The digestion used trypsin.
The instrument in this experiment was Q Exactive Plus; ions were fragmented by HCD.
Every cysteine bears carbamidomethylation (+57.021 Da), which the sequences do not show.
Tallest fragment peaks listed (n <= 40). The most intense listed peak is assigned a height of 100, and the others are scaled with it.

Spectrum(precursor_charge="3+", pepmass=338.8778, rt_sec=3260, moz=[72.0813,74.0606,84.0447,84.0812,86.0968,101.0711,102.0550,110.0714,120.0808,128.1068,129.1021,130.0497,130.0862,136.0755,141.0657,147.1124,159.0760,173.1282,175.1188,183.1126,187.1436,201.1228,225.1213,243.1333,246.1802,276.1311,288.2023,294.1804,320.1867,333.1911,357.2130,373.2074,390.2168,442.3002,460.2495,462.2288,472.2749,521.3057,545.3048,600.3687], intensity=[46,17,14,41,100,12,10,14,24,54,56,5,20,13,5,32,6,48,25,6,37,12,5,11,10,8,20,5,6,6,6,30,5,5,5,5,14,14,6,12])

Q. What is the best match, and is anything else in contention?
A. TVTIKVPEK, 0.99

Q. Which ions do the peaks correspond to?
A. 72.0813 imm(V); 74.0606 y1++; 84.0447 imm(E-H2O); 84.0812 imm(K-NH3); 86.0968 imm(L/I); 102.0550 imm(E); 129.1021 y1-H2O+; 130.0862 y1-NH3+; 147.1124 y1+; 173.1282 a2+; 183.1126 b2-H2O+; 201.1228 b2+; 373.2074 y3+; 442.3002 VTIK internal; 472.2749 y4+; 600.3687 y5+

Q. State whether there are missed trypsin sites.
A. The missed-cleavage count is 1, with no cut after K5.